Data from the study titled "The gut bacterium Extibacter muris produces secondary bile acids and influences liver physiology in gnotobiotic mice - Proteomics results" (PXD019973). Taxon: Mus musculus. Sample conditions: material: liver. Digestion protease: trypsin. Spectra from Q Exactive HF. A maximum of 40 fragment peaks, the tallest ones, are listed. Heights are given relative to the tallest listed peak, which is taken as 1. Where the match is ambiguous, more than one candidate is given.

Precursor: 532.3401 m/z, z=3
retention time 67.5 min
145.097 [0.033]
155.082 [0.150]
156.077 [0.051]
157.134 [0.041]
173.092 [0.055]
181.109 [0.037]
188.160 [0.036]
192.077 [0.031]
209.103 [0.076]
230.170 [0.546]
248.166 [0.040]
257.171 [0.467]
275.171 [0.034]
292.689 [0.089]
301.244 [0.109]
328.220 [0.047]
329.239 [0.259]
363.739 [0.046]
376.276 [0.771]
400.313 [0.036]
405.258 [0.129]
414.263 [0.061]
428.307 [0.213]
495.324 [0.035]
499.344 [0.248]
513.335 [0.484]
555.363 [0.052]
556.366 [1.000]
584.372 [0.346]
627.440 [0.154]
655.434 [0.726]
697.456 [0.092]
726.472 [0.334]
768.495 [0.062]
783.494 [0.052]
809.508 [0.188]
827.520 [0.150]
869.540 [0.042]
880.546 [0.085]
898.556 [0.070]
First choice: (+229.16)-VVAGVATALAHK(+229.16) 99%
Elemental formula: C67[13C]8H129N17[15N]2O18 | Theoretical neutral mass: 1593.9972 Da | Share of listed intensity explained: 92% | Bonds covered: 11 of 11 | Precursor neutral mass: 1593.998 Da | Order not shown by the fragments: none
Ion assignments: 376.28: y_1 | 513.34: y_2 | 257.17: y_2^2 | 584.37: y_3 | 292.69: y_3^2 | 697.46: y_4 | 768.50: y_5 | 869.54: y_6 | 329.24: b_1 | 428.31: b_2 | 499.34: b_3 | 556.37: b_4 | 655.43: b_5 | 726.47: b_6 | 827.52: b_7 | 898.56: b_8 | 495.32: y_2-H2O | 809.51: b_7-H2O | 880.55: b_8-H2O | 301.24: a_1 | 400.31: a_2 | 627.44: a_5 | 145.10: int(AT-CO) | 155.08: int(AT-H2O) | 173.09: int(AT) | 181.11: int(AH-CO) | 209.10: int(AH) | 230.17: cleaved tag